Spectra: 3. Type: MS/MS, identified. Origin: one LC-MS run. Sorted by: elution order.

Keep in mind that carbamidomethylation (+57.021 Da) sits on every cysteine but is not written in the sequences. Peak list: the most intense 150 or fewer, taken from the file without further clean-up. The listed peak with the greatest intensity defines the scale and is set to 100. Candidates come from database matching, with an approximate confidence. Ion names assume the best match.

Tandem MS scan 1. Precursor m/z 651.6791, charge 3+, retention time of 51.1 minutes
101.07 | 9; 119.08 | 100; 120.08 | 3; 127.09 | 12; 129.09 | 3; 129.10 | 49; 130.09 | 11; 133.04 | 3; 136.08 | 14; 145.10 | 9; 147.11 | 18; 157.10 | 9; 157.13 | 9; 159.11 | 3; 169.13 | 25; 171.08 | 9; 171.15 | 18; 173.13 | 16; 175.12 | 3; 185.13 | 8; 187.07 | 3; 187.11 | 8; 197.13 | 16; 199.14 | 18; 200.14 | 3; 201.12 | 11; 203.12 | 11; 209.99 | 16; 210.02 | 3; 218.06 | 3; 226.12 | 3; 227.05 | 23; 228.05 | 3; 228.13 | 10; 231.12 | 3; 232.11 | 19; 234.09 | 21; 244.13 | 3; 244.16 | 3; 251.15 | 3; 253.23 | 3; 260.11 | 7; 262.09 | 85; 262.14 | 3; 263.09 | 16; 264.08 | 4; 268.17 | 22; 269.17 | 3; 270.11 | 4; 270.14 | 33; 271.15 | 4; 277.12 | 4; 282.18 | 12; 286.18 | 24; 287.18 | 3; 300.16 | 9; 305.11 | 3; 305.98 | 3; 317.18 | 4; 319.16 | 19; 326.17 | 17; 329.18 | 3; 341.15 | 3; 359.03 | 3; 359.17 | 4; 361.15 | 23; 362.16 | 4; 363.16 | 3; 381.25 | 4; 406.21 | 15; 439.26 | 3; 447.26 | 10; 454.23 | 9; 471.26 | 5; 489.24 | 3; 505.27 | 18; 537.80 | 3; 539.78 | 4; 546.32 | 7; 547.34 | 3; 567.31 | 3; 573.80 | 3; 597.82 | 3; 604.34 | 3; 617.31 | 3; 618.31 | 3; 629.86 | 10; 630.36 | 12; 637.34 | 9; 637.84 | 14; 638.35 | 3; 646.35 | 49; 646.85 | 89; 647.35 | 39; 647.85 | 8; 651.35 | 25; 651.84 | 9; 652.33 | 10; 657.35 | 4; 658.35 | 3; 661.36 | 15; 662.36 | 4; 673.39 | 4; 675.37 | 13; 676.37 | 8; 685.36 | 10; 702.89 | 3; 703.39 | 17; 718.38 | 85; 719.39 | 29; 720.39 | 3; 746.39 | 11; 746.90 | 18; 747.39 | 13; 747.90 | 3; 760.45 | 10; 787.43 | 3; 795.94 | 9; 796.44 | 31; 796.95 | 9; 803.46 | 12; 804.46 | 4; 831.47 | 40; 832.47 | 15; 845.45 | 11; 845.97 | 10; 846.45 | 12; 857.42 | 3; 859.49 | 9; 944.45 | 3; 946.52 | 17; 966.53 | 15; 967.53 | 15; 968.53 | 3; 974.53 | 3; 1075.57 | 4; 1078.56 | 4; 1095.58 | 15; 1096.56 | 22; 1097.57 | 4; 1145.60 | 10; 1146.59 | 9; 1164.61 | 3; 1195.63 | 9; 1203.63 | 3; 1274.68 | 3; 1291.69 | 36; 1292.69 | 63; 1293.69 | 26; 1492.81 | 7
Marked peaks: 147.11 = y1 +K | 262.14 = y2 +D | 319.16 = y3 +G | 447.26 = y4 +K | 546.32 = y5 +V | 675.37 = y6 +E | 803.46 = y7 +K | 966.53 = y8 +Y | 1095.58 = y9 +E | 597.82 = y10 2+ +V | 1291.69 = y11 +P | 646.35 = y11 2+ | 702.89 = y12 2+ +L | 795.94 = y14 2+ +VS | 262.09 = b2 +TC | 361.15 = b3 +V | 845.45 = b15 2+ | 129.10 = y1-H2O | 130.09 = y1-NH3 | 244.13 = y2-H2O | 657.35 = y6-H2O | 658.35 = y6-NH3 | 329.18 = y6-H2O 2+ | 1274.68 = y11-NH3 | 637.34 = y11-H2O 2+ | 787.43 = y14-NH3 2+ | 234.09 = a2 | 268.17 = VVS-H2O internal | 286.18 = VVS internal | 326.17 = PVE internal | 359.17 = CVV internal | 439.26 = LPVE internal | 489.24 = PVEY internal | 133.04 = Imm-C(cam) | 136.08 = Imm-Y | 263.09 = b2 iso1 | 269.17 = VVS-H2O internal iso1 | 287.18 = VVS internal iso1 | 362.16 = b3 iso1 | 637.84 = y11-H2O 2+ iso1 | 638.35 = y11-H2O 2+ iso2 | 646.85 = y11 2+ iso1 | 647.35 = y11 2+ iso2 | 647.85 = y11 2+ iso3 | 676.37 = y6 iso1 | 703.39 = y12 2+ iso1 | 796.44 = y14 2+ iso1 | 796.95 = y14 2+ iso2 | 804.46 = y7 iso1 | 967.53 = y8 iso1 | 968.53 = y8 iso2 | 1292.69 = y11 iso1 | 1293.69 = y11 iso2
Top candidate: TCVVSLPVEYKEVKGDK isolated at M+2 (confidence 99%)

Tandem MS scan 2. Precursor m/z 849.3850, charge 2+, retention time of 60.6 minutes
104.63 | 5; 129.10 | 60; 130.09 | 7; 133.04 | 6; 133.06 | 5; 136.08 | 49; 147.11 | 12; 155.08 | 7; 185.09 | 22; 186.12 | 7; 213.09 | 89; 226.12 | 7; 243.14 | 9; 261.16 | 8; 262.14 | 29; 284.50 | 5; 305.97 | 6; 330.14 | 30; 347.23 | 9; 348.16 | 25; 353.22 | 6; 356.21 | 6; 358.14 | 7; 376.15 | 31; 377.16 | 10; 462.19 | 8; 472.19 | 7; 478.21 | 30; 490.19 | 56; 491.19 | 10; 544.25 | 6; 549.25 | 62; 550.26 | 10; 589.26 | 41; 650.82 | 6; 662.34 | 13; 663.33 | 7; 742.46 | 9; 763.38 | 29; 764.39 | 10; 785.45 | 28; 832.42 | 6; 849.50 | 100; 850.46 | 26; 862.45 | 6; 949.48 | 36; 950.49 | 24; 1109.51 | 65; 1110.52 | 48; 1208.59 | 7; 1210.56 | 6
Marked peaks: 147.11 = y1 +K | 262.14 = y2 +D | 377.16 = y3 +D | 478.21 = y4 +T | 549.25 = y5 +A | 662.34 = y6 +I | 763.38 = y7 +T | 862.45 = y8 +V | 949.48 = y9 +S | 1109.51 = y10 +C | 1208.59 = y11 +V | 213.09 = b2 +(+26.02)-EG | 376.15 = b3 +Y | 490.19 = b4 +N | 589.26 = b5 +V | 129.10 = y1-H2O | 130.09 = y1-NH3 | 358.14 = b3-H2O | 472.19 = b4-H2O | 185.09 = a2 | 348.16 = a3 | 133.04 = Imm-C(cam) | 136.08 = Imm-Y | 550.26 = y5 iso1 | 663.33 = y6 iso1 | 764.39 = y7 iso1 | 950.49 = y9 iso1 | 1110.52 = y10 iso1
Top candidate: (+26.02)-EGYNVCSVTIATDDK (confidence 90%)

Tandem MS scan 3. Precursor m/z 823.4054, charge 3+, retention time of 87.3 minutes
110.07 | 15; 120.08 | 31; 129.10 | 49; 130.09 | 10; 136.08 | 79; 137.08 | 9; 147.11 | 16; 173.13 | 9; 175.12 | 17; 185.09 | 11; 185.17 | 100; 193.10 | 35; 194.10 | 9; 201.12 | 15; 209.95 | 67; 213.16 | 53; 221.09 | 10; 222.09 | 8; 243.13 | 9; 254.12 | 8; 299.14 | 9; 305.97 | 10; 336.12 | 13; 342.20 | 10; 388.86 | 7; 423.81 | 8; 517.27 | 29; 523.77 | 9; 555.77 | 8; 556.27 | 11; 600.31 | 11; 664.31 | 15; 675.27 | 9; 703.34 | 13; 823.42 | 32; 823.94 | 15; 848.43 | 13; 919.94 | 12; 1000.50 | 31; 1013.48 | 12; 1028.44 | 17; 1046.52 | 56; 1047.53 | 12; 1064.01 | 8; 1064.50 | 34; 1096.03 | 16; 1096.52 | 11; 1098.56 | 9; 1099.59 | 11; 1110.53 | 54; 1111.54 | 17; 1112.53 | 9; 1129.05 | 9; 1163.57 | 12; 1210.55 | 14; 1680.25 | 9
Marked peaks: 175.12 = y1 +R | 517.27 = y5 | 664.31 = y6 +M(+15.99) | 848.43 = y8 +AL | 1064.50 = y10 +TD | 1163.57 = y11 +V | 919.94 = y17 2+ | 213.16 = b2 +VI | 342.20 = b3 +E | 600.31 = y6-CH4SO | 1000.50 = y10-CH4SO | 185.17 = a2
Top candidate: VIETWTETTDKVTDALM(+15.99)GGLDR isolated at M+1 (confidence 90%)

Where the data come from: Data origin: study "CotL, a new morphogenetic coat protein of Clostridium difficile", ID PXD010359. The origin of the sample is Clostridioides difficile 630. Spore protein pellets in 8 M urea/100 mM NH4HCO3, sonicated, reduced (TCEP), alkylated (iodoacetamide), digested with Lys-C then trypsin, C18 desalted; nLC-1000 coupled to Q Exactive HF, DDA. Experimental condition: strain: 630; material: spores; extract: total spore proteins, urea 8 M. Digestion enzyme: trypsin. The peptide ions were fragmented by HCD; the mass spectrometer was Q Exactive HF.